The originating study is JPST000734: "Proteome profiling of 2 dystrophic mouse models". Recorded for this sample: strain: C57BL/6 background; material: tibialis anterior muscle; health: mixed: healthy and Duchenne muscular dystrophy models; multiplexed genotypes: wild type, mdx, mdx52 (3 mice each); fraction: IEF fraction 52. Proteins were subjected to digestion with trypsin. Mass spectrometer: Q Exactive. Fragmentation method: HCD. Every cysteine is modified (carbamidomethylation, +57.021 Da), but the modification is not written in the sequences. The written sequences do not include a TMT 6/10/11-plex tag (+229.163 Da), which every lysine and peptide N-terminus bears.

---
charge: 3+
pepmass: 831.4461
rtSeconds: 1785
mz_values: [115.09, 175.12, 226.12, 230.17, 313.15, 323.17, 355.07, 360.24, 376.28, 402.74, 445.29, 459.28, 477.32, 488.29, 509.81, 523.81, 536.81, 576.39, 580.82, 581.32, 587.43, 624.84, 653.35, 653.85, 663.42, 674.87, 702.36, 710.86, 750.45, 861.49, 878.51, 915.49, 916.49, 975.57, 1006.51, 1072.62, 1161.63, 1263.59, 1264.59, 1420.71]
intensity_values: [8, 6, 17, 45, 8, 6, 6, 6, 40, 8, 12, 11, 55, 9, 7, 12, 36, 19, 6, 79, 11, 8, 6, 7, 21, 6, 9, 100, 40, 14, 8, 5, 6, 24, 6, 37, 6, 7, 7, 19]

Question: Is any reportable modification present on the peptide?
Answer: No, none.

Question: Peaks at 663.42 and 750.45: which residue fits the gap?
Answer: The match is serine (S): gap 87.03, residue mass 87.03.

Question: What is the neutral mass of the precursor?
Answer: With 1.00728 as the proton mass, (m/z − 1.00728) × 3 = 2491.316 Da.

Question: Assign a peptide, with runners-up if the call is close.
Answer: KCGLEDSGDPPQSSVTK (confident, 99%)

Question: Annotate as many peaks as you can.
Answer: 710.86 -> b9++ | 581.32 -> b6++ | 477.32 -> y2 | 230.17 -> cleaved tag | 376.28 -> y1 | 750.45 -> y5 | 1072.62 -> y8 | 536.81 -> y8++ | 975.57 -> y7 | 663.42 -> y4 | 1420.71 -> b9 | 576.39 -> y3 | 226.12 -> internal-PQ | 861.49 -> y6-NH3 | 523.81 -> b5++ | 587.43 -> b1 | 459.28 -> b4++ | 488.29 -> y7++ | 402.74 -> b3++ | 313.15 -> internal-PQS | 878.51 -> y6 | 624.84 -> b7++ | 653.85 -> b8++ iso1 | 653.35 -> b8++ | 323.17 -> internal-PPQ | 1161.63 -> b6

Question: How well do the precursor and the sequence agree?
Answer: With a calculated m/z of 831.4472, the error comes to -1.3 ppm.

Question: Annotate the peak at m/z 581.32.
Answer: The peak at m/z 581.32 comes from b6++, that is, the first 6 residues (KCGLED), charge 2+.

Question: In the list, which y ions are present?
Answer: y1, y2, y3, y4, y5, y6, y7 and y8.